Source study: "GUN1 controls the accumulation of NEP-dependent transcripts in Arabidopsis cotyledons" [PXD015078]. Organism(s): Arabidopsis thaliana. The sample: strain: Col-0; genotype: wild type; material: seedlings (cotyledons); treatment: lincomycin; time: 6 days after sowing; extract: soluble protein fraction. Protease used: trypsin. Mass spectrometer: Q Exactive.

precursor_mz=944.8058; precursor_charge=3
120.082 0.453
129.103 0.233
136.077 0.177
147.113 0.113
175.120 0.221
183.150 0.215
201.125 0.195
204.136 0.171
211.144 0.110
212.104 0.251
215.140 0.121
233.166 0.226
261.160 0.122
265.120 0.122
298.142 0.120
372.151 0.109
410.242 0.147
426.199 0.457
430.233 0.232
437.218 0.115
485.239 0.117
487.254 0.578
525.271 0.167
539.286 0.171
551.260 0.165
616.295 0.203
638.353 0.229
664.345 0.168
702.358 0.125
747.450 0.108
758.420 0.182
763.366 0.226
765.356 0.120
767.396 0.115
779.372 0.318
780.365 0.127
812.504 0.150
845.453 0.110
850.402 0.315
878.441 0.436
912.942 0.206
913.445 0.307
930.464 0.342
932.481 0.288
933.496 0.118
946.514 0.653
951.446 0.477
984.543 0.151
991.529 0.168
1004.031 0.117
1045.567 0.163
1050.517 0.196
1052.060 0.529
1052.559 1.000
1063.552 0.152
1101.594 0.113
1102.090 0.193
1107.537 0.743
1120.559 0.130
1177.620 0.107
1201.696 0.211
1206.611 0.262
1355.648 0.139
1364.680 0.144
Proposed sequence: EYPIAQDLPNVDISAVGVTSFEGPEGK, confident, 99%
Mods: none
Formula: C126H194N30O44
Calculated mass: 2831.3865 Da
Precursor mass error: +3.2 ppm
Matched intensity: 46%
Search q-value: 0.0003
Stretches of unproven order: E1-Q6, D7-L8, P9-D12, S14-A15, P24-E25
Assignments:
120.082	immonium F
129.103	y1-H2O+
136.077	immonium Y
147.113	y1+
204.136	y2+
265.120	a2+
410.242	int. PIAQ
426.199	int. PNVD
430.233	y4+
485.239	b4-H2O+
487.254	y5+
525.271	int. PIAQD
539.286	int. PNVDI
616.295	y6+
638.353	int. PIAQDL
702.358	b6+
763.366	y7+
850.402	y8+
913.445	b8-NH3+
930.464	b8+
951.446	y9+
1050.517	y10+
1107.537	y11+
1206.611	y12+
1355.648	b12+
1364.680	y14+